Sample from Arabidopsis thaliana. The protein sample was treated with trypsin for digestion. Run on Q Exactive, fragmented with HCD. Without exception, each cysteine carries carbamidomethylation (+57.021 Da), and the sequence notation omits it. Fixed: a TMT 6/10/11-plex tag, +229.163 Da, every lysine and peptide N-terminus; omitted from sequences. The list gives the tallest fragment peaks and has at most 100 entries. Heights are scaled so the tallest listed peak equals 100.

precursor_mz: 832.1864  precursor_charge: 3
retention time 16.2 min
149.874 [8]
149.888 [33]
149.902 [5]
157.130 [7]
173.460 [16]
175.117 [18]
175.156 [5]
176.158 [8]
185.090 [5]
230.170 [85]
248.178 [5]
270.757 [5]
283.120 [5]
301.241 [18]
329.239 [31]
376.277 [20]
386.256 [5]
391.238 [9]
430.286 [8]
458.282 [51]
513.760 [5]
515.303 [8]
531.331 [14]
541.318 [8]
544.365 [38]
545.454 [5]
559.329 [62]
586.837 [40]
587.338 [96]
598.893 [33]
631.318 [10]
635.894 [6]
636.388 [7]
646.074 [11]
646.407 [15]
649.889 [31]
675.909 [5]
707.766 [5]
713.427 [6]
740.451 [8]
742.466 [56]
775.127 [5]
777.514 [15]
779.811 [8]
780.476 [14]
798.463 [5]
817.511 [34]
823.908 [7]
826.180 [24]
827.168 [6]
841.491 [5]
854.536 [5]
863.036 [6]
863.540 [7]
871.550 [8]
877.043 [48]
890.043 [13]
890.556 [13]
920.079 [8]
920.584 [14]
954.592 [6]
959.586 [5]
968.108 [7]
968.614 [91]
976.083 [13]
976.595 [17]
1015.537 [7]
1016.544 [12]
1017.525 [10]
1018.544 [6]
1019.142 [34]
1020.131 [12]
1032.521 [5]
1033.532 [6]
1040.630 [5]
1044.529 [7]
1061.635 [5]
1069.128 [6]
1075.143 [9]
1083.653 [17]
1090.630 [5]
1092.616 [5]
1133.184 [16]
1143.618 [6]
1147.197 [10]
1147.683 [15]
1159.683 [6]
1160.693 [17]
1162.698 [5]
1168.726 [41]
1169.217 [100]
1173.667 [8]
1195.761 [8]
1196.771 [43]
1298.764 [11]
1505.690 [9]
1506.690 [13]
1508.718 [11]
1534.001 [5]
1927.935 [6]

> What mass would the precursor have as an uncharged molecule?
Multiplying (m/z − 1.00728) by 3 gives a neutral mass of 2493.537 Da.

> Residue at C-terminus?
K (lysine).

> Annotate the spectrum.
| m/z | ion |
|---|---|
| 376.28 | y1 +K |
| 544.37 | y3 +PA |
| 742.47 | y5 +PT |
| 1196.77 | y7 +PK |
| 598.89 | y7^2 |
| 777.51 | y8^2 +K |
| 871.55 | y10^2 +ST |
| 920.08 | y11^2 +P |
| 968.61 | y12^2 +P |
| 646.07 | y12^3 |
| 1019.14 | y13^2 +T |
| 1083.65 | y14^2 +E |
| 329.24 | b1 +V |
| 458.28 | b2 +E |
| 559.33 | b3 +T |
| 1298.76 | b8 |
| 649.89 | b8^2 |
| 877.04 | b10^2 +PK |
| 976.08 | b12^2 +PT |
| 863.04 | y10-NH3^2 |
| 1075.14 | y14-NH3^2 |
| 541.32 | b3-H2O |
| 301.24 | a1 |
| 430.29 | a2 |
| 531.33 | a3 |
| 826.18 | p-H2O^3 |
| 185.09 | PS internal |
| 740.45 | PPSTK internal |
| 230.17 | intact tag |
| 646.41 | y12^3+i |
| 863.54 | y10-NH3^2+i |
| 920.58 | y11^2+i |

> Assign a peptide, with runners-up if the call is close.
VETPPSTKPKPTPAK [high]